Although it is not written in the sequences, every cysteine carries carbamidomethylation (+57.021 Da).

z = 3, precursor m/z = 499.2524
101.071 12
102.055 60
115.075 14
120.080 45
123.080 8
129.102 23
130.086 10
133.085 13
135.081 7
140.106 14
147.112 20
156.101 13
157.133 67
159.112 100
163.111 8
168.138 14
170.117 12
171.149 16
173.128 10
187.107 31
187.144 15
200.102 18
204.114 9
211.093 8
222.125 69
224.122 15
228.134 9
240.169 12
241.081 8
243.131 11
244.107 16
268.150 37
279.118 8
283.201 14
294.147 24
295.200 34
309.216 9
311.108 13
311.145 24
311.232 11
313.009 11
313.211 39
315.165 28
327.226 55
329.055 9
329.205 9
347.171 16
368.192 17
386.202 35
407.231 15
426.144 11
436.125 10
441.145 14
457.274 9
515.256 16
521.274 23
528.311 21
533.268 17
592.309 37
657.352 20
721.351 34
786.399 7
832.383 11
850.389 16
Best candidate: SVQAFLEEANLM(ox)K
Reliability: very strong, 99%
Calculated monoisotopic mass: 1494.7388 Da | Mass error: -2.3 ppm | Share of listed intensity explained: 48% | Source protein: Tyrosine-protein kinase Lyn (LYN, P07948) | Protein's organism: Homo sapiens | Measured neutral mass: 1494.735 Da
Ions assigned:
- imm(Q), 101.07
- imm(E), 102.06
- imm(F), 120.08
- y1-H2O+, 129.10
- y1-NH3+, 130.09
- y1+, 147.11
- a2+, 159.11
- b2+, 187.11
- y2+, 294.15
- b3+, 315.17
- int(QAF), 347.17
- b4-H2O+, 368.19
- b4+, 386.20
- y3+, 407.23
- y4-CH4SO+, 457.27
- b5-H2O+, 515.26
- y4+, 521.27
- y5-CH4SO+, 528.31
- b5+, 533.27
- y5+, 592.31
- y6-CH4SO+, 657.35
- y6+, 721.35
- y7-CH4SO+, 786.40
- y7-H2O+, 832.38
- y7+, 850.39

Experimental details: Origin (species): Homo sapiens. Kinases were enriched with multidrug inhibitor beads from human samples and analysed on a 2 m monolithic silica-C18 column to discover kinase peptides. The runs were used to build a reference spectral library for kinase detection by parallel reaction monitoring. Recorded for this sample: extract: multidrug inhibitor bead kinase enrichment; method: 2 m monolithic silica-C18 column, Q Exactive. The technique used to fragment the peptides was HCD.